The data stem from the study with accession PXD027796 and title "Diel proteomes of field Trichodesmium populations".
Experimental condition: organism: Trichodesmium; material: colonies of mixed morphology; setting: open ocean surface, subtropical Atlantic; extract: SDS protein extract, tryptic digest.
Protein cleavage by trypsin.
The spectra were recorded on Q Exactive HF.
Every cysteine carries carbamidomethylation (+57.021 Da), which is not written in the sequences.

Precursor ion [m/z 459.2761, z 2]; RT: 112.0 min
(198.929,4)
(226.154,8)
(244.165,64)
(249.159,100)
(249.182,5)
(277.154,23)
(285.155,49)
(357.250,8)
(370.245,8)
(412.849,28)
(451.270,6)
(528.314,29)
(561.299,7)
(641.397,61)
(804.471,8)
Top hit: LYIGNLPK, 0.98
Modified residues: none; Precursor error: -0.6 ppm; Matched intensity: 85%; Residues the ladder does not order: L1-Y2, G4-N5, P7-K8
Fragment assignments: 226.15 y2-H2O, 244.17 y2, 249.16 a2, 277.15 b2, 285.16 int(IGN), 357.25 y3, 528.31 y5, 561.30 b5, 641.40 y6